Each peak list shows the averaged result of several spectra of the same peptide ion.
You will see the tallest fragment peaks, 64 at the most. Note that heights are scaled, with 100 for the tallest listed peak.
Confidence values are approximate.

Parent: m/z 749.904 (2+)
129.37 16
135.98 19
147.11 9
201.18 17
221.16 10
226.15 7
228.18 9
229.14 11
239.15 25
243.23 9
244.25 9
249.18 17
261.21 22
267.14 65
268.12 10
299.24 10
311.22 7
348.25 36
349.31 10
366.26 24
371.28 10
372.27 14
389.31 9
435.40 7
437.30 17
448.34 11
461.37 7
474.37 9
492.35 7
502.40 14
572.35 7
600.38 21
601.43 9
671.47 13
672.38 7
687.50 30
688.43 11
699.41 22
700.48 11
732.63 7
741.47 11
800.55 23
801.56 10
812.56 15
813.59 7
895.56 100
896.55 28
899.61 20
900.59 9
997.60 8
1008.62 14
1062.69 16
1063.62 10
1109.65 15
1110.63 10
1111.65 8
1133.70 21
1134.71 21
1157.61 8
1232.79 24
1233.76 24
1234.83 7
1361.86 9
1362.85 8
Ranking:
* HEVAYVLGQLQNK (very strong, 99%)
Molecular formula: C67H107N19O20
Calculated monoisotopic mass: 1497.7940 Da
Explained intensity: 58%
Cleavages seen: 12 of 12
Ions assigned:
129.37 16 <unknown>
135.98 19 <unknown>
147.11 9 <y1>
201.18 17 <unknown>
221.16 10 <unknown>
226.15 7 <unknown>
228.18 9 <unknown>
229.14 11 <unknown>
239.15 25 <a2>
243.23 9 <y2-H2O>
244.25 9 <y2-NH3>
249.18 17 <b2-H2O>
261.21 22 <y2>
267.14 65 <b2>
268.12 10 <unknown>
299.24 10 <unknown>
311.22 7 <unknown>
348.25 36 <b3-H2O>
349.31 10 <unknown>
366.26 24 <b3>
371.28 10 <y3-H2O>
372.27 14 <y3-NH3>
389.31 9 <y3>
435.40 7 <b8++>
437.30 17 <b4>
448.34 11 <unknown>
461.37 7 <unknown>
474.37 9 <unknown>
492.35 7 <unknown>
502.40 14 <y4>
572.35 7 <a5>
600.38 21 <b5>
601.43 9 <b5 isotope>
671.47 13 <a6>
672.38 7 <unknown>
687.50 30 <y6>
688.43 11 <y6 isotope>
699.41 22 <b6>
700.48 11 <b6 isotope>
732.63 7 <unknown>
741.47 11 <unknown>
800.55 23 <y7>
801.56 10 <y7 isotope>
812.56 15 <b7>
813.59 7 <b7 isotope>
895.56 100 <unknown>
896.55 28 <unknown>
899.61 20 <y8>
900.59 9 <y8 isotope>
997.60 8 <b9>
1008.62 14 <unknown>
1062.69 16 <y9>
1063.62 10 <y9 isotope>
1109.65 15 <unknown>
1110.63 10 <unknown>
1111.65 8 <unknown>
1133.70 21 <y10>
1134.71 21 <unknown>
1157.61 8 <unknown>
1232.79 24 <y11>
1233.76 24 <unknown>
1234.83 7 <unknown>
1361.86 9 <y12>
1362.85 8 <y12 isotope>

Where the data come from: The biological source of the sample is Zea mays. Frag. method: HCD. Fragment m/z values are accurate only to about 0.5.